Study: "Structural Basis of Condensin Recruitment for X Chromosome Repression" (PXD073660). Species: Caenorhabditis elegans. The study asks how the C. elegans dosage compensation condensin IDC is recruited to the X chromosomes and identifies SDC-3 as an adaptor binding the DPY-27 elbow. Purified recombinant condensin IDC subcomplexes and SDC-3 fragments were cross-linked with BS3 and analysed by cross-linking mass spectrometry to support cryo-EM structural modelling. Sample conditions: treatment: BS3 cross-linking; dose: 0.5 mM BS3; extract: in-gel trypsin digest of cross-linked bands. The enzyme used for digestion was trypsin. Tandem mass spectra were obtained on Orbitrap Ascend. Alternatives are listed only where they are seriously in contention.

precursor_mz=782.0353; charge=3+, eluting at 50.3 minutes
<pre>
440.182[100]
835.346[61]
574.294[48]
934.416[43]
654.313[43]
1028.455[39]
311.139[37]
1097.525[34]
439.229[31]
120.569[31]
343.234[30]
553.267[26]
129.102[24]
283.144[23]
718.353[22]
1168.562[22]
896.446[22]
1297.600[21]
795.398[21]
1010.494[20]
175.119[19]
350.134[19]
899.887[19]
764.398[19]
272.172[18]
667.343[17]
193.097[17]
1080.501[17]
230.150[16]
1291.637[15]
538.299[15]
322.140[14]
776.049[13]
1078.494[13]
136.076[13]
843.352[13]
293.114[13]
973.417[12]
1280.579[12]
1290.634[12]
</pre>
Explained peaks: y1 175.119, y3 439.229, y4 538.299, y5 667.343, y6 795.398, y7 896.446, y8 1010.494, y9 1097.525, y10 1168.562, y11 1297.600, b2 350.134, b6 835.346, b7 934.416, y9-17 1080.501, y11-17 1280.579, a1 193.097, a2 322.140, immonium Y 136.076
Peptide call: (cam)-YELDQEVIEASNTQEVTYR
Est. probability: 35%
Alternative assignments: YE(cam)LDQEVIEASNTQEVTYR 15%; YELD(cam)QEVIEASNTQEVTYR 10%; YELDQE(cam)VIEASNTQEVTYR 10%
Neutral mass: 2343.084 Da